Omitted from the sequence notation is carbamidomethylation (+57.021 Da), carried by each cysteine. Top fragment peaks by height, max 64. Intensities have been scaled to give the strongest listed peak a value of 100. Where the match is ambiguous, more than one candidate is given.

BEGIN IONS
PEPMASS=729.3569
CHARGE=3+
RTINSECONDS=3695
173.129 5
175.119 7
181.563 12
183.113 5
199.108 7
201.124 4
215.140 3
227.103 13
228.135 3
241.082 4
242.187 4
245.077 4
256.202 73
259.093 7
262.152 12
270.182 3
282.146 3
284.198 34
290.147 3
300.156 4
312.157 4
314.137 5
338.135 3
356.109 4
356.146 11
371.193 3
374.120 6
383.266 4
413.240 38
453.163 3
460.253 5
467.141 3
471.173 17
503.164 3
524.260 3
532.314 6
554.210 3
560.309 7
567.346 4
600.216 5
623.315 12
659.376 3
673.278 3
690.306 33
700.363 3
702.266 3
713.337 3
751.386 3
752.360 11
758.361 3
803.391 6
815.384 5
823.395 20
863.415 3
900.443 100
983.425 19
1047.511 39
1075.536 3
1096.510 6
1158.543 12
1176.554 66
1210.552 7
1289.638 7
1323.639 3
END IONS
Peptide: VTEYAEK(ac)LNLCAEYK(ac)DR 85% or something else 15%
Molecular formula: C95H148N24O33S; Precursor mass error: +5.8 ppm; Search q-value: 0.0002; Organism: Saccharomyces cerevisiae; Measured neutral mass: 2185.049 Da
Assignments:
173.13  a2
175.12  y1
183.11  b2-H2O
201.12  b2
290.15  y2
460.25  y3
623.32  y4
752.36  y5
803.39  y12-NH3 2+
823.40  y6
863.42  b7
983.43  y7
1096.51  y8
1210.55  y9
1323.64  y10

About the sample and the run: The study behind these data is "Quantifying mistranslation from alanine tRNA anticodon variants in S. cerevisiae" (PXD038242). Organism: Saccharomyces cerevisiae. Recorded for this sample: material: cells; medium: medium lacking leucine and uracil. The sample was digested using trypsin. Spectra from Orbitrap Eclipse, fragmentation method HCD.